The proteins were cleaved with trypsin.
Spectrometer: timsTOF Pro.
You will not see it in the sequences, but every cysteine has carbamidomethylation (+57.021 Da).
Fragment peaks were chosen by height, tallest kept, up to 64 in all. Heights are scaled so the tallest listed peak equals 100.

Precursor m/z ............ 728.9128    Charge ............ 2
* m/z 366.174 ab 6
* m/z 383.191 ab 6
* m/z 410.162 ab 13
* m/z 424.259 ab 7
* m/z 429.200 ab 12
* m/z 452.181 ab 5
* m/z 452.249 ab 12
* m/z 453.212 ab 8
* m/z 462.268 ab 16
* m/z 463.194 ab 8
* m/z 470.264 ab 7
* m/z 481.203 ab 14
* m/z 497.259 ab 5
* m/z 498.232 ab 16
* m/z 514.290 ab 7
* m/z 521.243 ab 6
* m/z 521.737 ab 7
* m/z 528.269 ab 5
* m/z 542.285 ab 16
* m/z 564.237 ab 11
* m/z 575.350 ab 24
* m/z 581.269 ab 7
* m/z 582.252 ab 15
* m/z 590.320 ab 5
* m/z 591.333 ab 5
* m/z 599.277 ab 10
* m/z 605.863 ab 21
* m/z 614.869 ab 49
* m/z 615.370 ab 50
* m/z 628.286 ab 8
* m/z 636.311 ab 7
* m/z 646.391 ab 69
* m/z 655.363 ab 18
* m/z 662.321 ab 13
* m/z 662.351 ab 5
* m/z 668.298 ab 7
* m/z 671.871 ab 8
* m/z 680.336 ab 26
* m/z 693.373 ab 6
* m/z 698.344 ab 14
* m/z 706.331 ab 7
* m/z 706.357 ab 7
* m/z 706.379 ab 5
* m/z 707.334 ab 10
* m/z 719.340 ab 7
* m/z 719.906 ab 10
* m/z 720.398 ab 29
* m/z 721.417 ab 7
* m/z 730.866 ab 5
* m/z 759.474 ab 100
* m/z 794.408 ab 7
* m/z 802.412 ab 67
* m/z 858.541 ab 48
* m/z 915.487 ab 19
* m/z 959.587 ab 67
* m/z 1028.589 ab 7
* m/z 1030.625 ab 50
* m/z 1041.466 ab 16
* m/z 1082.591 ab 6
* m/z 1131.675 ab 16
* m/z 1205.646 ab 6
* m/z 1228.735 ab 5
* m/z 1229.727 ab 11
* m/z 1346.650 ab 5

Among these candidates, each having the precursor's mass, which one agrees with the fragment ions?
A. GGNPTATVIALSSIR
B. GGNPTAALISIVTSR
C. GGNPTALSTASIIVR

A - GGNPTATVIALSSIR. The b and y ion matches total 14 for A, 8 for B and 8 for C.

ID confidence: 99%
Assigned peaks:
410.162  b5-NH3
462.268  y4
470.264  int(PTATV)
481.203  b6-NH3
498.232  b6
575.350  y5
581.269  b7-H2O
582.252  b7-NH3
599.277  b7
605.863  y12-H2O^2
614.869  y12^2
615.370  y12^2 M+1
646.391  y6
680.336  b8-H2O
698.344  b8
719.906  precursor-H2O^2
720.398  precursor-NH3^2
759.474  y7
794.408  b9-NH3
858.541  y8
959.587  y9
1030.625  y10
1082.591  b12
1131.675  y11
1228.735  y12
Probable second peptide in the scan: ALDELIPDWKEK, charge 2, m/z 728.89; its peaks: b4 429.200, b5 542.285, b6 655.363, y6 802.412